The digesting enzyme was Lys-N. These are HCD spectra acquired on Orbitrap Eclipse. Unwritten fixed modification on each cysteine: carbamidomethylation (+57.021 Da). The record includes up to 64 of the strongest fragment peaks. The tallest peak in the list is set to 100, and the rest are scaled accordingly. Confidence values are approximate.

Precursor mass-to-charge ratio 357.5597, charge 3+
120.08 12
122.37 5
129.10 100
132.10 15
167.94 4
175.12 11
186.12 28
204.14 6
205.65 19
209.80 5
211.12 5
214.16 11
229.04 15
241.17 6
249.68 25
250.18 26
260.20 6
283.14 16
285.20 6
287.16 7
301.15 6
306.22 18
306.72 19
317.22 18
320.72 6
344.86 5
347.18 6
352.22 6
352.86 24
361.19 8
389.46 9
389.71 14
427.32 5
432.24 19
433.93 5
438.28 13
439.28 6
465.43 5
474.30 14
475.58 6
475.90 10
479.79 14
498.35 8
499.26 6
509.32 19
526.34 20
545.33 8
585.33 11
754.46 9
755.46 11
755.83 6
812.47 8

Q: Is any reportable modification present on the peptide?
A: No reportable modification.

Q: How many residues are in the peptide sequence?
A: The peptide is 10 residues long.

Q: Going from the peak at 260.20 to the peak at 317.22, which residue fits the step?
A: The step is 57.02; glycine (G) has residue mass 57.02 and matches it.

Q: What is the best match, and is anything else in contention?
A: KRGLALDGKL
Estimated confidence: confident

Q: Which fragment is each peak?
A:
- b5, 526.34
- y4, 432.24
- b5-NH3, 509.32
- y3, 317.22
- y1, 132.10
- b4-NH3, 438.28
- b7, 754.46
- y5, 545.33
- a5, 498.35
- b2, 285.20
- int DGK, 301.15
- y2, 260.20

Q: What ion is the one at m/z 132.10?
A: m/z 132.10 is assigned as y1, that is, the last residue (L), charge 1+.